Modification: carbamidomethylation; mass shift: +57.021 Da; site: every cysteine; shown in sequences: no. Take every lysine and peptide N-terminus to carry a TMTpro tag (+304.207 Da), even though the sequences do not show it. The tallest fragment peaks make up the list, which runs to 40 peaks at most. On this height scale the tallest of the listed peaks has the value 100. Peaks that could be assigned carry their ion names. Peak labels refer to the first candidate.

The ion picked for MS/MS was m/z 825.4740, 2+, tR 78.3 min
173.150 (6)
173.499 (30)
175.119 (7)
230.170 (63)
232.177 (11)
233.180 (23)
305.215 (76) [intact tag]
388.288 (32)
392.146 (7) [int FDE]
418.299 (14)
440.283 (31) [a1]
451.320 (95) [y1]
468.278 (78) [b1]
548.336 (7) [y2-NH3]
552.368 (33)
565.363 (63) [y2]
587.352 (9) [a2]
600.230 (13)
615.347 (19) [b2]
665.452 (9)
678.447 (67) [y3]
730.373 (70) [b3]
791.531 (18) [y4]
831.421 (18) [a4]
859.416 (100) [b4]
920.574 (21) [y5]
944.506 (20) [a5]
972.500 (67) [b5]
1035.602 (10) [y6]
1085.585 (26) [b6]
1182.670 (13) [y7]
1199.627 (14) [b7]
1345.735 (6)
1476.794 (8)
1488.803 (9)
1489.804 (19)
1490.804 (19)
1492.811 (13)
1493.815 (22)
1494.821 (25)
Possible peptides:
1) YFDEILNK, probability 0.99
Mods: only the fixed ones; Formula: C65[13C]14H122N12[15N]4O21; Explained intensity: 70%; Bonds covered: 7 of 7; Source protein: Plexin C1 (Plxnc1, A0A8I5ZKT8); Neutral mass: 1648.933 Da; Stretches of unproven order: none

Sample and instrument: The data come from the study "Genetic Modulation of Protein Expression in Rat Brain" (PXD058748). Organism: Rattus norvegicus. The sample: material: whole brain. Proteolysis: trypsin. The instrument in this experiment was Orbitrap Fusion; ions were fragmented by HCD.